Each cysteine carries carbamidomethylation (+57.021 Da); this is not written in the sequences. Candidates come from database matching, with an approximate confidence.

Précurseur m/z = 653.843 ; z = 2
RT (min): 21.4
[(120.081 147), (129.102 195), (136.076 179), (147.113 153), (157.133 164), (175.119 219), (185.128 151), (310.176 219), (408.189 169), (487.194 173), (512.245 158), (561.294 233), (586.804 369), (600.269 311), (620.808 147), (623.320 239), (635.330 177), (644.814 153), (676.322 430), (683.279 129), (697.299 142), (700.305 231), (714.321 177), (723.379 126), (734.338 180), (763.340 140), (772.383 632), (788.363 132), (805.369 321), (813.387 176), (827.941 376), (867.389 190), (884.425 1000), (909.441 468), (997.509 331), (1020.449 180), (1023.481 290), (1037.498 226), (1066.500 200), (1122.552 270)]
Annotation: imm. F (120.081), y1-H2O+ (129.102), imm. Y (136.076), y1+ (147.113), a2+ (157.133), b2+ (185.128), y2+ (310.176), internal HSFD (487.194), y8++ (512.245), y6+ (772.383), b8-NH3+ (867.389), b8+ (884.425), y7+ (909.441), b9+ (997.509), y8+ (1023.481), y9+ (1122.552)
First choice: AIVNHSFDLYK 99%
Chemical formula: C61H91N15O17 | Calculated mass: 1305.6717 Da | From protein: inorganic diphosphatase (PPAR00522_LOCUS17144, A0A7S0YRN4) | Protein positions: 169-179 | Order not shown by the fragments: A1-I2, S6-D8

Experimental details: The sample derives from Polytomella sp. SAG 198.80. Recorded for this sample: strain: SAG 198.80; material: cells; medium: HAP medium with acetate (1 gC/L); time: exponential growth phase. The peptides come from proteins digested with trypsin. Acquired on Q Exactive HF.